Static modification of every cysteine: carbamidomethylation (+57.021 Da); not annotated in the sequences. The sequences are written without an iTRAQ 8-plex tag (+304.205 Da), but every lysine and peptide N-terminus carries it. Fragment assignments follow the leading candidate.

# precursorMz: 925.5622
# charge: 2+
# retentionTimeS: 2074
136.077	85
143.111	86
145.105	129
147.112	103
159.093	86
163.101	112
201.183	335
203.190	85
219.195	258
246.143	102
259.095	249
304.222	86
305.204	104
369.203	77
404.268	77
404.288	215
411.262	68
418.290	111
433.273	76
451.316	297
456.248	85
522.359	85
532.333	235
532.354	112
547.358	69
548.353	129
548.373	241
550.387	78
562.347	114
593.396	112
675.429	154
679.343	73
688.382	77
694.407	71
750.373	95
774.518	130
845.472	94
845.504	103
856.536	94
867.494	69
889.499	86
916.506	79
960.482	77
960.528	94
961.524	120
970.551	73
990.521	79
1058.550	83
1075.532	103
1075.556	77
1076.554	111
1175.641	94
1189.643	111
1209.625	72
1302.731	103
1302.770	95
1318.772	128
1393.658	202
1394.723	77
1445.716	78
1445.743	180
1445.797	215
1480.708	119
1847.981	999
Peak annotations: 451.316: y1+ +K; 548.373: y2+ +P; 1318.772: y9+; 418.290: b1+ +I; 532.333: b2+ +N; 856.536: b5+ +PNI; 1189.643: b8+ +GEF; 1302.731: b9+ +L
Potential peptides: {"INPNIGEFLPK": "secure"}
Monoisotopic mass: 1849.0923 Da
Share of listed intensity explained: 16%
Backbone bonds with an ion: 6 of 10
Neutral mass: 1849.110 Da

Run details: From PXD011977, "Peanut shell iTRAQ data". Biological source: Arachis hypogaea. Sample details: run type: fraction series; material: shell; extract: high-pH reversed-phase peptide fraction; itraq channels: mixed treatment conditions. The enzyme used for digestion was trypsin. Mass spectrometer used: TripleTOF 5600.